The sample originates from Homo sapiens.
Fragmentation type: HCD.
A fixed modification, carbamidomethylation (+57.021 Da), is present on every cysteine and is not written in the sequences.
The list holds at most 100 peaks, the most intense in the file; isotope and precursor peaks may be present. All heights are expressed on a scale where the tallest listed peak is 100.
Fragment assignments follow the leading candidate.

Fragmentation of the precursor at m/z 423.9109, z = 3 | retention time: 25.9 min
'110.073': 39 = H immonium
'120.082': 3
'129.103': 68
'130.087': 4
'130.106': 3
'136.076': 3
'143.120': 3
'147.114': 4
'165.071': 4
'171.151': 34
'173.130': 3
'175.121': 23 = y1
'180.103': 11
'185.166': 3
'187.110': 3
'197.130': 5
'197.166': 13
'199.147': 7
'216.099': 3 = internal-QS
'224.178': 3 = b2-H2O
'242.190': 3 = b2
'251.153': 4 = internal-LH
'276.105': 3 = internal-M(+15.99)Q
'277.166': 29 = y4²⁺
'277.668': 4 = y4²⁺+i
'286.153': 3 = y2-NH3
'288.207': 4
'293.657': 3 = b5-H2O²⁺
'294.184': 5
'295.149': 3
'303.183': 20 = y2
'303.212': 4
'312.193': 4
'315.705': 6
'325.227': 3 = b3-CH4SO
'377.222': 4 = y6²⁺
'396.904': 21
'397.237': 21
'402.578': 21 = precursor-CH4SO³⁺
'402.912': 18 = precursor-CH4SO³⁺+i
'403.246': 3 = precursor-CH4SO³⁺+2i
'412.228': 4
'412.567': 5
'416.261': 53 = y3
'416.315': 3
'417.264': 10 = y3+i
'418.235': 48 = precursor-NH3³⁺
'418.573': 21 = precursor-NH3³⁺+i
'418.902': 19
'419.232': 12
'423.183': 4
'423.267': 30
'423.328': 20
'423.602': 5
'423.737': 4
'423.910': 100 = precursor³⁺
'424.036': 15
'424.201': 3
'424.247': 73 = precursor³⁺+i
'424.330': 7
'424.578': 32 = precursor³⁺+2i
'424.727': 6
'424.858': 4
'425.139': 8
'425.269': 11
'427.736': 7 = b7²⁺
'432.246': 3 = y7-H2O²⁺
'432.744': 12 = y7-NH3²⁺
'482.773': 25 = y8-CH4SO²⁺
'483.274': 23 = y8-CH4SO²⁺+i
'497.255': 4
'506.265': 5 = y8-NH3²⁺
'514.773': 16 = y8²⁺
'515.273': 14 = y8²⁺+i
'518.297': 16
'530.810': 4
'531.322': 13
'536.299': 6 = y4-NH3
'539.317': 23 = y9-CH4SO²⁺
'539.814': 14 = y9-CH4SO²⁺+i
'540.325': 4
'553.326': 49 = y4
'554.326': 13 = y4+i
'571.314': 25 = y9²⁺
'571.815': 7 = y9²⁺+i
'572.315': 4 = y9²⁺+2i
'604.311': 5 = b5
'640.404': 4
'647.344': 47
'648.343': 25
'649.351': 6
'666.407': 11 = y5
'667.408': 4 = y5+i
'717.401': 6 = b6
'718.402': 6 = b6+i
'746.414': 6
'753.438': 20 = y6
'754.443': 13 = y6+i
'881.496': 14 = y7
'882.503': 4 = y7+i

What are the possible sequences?
KIM(+15.99)QSLHLQR
Match probability: 99%

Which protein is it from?
Rho GTPase-activating protein 12 (ARHGAP12, Q8IWW6), residues 93 to 102.